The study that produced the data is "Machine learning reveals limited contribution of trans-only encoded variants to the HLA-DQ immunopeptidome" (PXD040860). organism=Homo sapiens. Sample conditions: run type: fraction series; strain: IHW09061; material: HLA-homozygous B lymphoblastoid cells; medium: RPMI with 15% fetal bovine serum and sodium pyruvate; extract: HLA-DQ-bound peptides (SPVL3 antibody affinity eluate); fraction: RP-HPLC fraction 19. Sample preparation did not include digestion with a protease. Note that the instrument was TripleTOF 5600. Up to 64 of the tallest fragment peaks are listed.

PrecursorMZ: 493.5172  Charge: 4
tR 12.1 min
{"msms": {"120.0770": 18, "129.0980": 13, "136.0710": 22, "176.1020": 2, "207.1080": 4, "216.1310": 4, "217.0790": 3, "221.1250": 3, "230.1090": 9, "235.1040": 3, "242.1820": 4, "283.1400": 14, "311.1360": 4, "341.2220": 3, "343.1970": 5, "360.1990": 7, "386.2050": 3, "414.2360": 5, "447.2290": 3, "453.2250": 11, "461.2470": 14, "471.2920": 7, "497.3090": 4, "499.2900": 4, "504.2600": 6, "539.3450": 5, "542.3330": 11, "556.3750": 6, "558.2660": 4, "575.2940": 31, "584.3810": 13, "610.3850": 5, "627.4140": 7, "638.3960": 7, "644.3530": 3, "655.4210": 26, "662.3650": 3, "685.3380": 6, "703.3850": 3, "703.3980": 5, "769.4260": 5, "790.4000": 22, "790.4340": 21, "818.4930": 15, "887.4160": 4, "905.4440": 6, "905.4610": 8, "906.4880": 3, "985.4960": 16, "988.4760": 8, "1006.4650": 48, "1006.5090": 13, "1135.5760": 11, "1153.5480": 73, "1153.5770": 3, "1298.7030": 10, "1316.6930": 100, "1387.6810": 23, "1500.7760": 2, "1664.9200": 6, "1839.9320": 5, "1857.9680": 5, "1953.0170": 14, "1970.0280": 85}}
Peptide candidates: {"LKTQLAYFTDSKNTGRQ": "very high, 99%"}
Chemical formula: C86H139N25O28
Precursor error: +8.9 ppm
Bond coverage: 13 of 16
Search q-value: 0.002
Precursor neutral mass: 1970.040 Da
Labelled peaks: [(1153.5480, "y10"), (575.2940, "y5"), (655.4210, "b6"), (1387.6810, "y12"), (790.4000, "y7"), (818.4930, "b7"), (461.2470, "y4"), (283.1400, "internal YF-CO"), (1006.5090, "y9"), (584.3810, "b5"), (453.2250, "y8^2+"), (1135.5760, "y10-H2O"), (230.1090, "internal TQ"), (988.4760, "y9-H2O"), (471.2920, "b4"), (638.3960, "b6-NH3"), (360.1990, "y3"), (627.4140, "a6"), (905.4440, "y8"), (685.3380, "y12-H2O^2+"), (556.3750, "a5"), (504.2600, "b13^3+"), (1839.9320, "y16-H2O"), (1857.9680, "y16"), (343.1970, "y6-H2O^2+"), (414.2360, "internal TQLA"), (558.2660, "y5-NH3"), (216.1310, "internal SK"), (887.4160, "y8-H2O"), (311.1360, "internal YF"), (242.1820, "b2"), (217.0790, "internal TD"), (703.3850, "y6"), (235.1040, "internal AY"), (1500.7760, "y13")]